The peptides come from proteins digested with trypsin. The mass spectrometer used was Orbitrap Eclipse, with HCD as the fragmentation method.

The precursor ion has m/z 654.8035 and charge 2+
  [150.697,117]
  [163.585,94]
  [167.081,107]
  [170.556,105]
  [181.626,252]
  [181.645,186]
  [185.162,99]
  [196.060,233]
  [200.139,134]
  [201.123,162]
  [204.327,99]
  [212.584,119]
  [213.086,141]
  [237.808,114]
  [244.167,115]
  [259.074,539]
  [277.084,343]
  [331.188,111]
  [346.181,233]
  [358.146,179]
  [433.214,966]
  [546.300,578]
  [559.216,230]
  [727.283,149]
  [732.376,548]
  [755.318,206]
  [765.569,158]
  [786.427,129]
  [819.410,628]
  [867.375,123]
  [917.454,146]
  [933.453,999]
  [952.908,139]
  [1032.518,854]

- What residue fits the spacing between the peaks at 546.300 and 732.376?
  With a residue mass of 186.079, tryptophan (W) matches the gap of 186.076.

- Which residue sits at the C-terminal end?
  Arginine, i.e. R.

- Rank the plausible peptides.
  1. EM[Oxidation]VNSWISGNR (99%)

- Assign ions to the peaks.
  [(933.453, "y8+"), (433.214, "y4+"), (1032.518, "y9+"), (819.410, "y7+"), (546.300, "y5+"), (732.376, "y6+"), (259.074, "b2-H2O+"), (277.084, "b2+"), (346.181, "y3+"), (559.216, "b5-H2O+"), (358.146, "b3-H2O+"), (201.123, "int IS"), (213.086, "b2-CH4SO+")]